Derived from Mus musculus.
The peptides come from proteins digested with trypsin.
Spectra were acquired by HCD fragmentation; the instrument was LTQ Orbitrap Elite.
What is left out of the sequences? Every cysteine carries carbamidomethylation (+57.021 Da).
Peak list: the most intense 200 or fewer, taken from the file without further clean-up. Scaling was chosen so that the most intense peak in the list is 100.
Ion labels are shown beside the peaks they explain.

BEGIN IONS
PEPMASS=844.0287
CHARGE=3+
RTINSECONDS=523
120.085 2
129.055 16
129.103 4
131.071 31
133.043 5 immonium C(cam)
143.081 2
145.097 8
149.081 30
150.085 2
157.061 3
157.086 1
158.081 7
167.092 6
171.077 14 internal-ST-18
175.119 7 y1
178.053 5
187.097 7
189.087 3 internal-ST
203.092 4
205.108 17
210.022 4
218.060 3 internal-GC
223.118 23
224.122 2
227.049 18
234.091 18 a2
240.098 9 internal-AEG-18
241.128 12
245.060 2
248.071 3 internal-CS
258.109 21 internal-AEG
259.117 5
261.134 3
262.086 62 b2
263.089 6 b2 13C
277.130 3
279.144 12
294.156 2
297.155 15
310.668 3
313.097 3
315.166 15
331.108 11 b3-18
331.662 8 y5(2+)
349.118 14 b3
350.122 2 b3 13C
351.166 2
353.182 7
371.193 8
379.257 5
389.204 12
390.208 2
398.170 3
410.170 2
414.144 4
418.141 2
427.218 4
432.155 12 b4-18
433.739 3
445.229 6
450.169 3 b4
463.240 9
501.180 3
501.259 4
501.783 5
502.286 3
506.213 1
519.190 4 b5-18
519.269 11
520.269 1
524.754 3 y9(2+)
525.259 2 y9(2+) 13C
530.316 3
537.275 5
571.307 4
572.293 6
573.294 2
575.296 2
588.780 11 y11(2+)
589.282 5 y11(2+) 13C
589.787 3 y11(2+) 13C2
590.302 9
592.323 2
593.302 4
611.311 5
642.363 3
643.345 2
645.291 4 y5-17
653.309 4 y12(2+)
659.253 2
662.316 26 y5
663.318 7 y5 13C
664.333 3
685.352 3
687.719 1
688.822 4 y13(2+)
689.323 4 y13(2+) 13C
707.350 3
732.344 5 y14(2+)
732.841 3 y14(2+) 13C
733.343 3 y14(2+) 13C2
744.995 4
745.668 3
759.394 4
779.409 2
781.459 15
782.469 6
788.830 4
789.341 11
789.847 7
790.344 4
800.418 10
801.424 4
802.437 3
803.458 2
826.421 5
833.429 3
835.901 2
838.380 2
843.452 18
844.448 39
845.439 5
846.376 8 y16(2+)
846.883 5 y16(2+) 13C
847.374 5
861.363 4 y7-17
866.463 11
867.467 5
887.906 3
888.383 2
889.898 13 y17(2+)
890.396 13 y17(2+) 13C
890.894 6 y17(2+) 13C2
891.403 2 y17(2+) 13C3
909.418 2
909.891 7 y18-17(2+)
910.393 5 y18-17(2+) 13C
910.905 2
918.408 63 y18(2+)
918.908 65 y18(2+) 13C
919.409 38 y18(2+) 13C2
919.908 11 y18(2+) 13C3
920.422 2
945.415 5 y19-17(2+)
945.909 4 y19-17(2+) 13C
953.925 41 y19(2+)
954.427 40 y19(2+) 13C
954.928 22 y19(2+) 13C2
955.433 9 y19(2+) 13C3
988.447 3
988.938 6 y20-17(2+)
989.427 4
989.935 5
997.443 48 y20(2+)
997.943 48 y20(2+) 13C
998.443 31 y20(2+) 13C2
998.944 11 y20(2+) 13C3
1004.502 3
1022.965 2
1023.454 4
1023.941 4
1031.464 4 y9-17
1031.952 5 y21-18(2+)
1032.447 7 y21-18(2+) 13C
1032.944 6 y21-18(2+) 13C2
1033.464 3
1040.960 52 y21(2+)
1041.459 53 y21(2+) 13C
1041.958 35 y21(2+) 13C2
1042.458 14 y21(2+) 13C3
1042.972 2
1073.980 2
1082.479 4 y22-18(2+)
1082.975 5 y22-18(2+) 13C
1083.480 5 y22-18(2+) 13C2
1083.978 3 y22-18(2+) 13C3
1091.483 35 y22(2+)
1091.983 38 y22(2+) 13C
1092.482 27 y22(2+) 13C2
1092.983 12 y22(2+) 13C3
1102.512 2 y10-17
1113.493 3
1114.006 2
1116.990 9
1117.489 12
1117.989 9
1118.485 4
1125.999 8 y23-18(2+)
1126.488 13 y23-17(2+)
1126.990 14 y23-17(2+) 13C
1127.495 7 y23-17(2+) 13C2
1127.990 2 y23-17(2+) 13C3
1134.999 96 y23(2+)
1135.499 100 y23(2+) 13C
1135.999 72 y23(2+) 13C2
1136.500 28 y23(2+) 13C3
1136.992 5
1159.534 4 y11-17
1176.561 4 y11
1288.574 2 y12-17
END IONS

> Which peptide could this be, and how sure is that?
TCSTSSAGSNNSAEGAGLTDNGCRR [very strong, 99%]

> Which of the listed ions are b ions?
b2, b3 and b4.

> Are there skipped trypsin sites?
Cleavage did not occur after R24; the total is 1.

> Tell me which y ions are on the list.
y1, y5, y9, y11, y12, y13, y14, y16, y17, y18, y19, y20, y21, y22 and y23.

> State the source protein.
Telomerase-binding protein EST1A (Smg6, P61406), residues 255 to 279.